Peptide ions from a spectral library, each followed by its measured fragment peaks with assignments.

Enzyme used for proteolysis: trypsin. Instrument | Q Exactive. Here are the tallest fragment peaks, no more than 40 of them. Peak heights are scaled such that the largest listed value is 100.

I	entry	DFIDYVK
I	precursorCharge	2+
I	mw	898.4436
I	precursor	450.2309
#mass, I(rel), Ion
674.387, 9, 
637.358, 18, y5+
545.343, 2, 
524.274, 18, y4+
432.258, 3, 
409.245, 12, y3+
392.183, 18, internal IDY
279.099, 13, internal DY
266.077, 3, 
263.138, 2, internal YV
263.103, 6, b2+
251.103, 18, internal DY-CO
246.182, 20, y2+
245.092, 4, b2-H2O+
243.134, 2, 
238.083, 3, 
235.142, 10, 
235.108, 100, a2+
233.164, 5, 
229.118, 14, internal ID
227.176, 7, 
223.108, 5, 
218.081, 4, 
217.098, 11, 
215.140, 2, 
205.102, 3, 
201.124, 5, internal ID-CO
199.181, 19, 
190.087, 9, 
175.120, 6, 
175.087, 23, 
172.076, 6, 
158.093, 3, 
157.134, 3, 
147.113, 28, y1+
136.076, 54, immonium Y
130.087, 15, y1-NH3+
130.065, 11, 
129.103, 18, y1-H2O+
120.081, 79, immonium F
Certainty: confident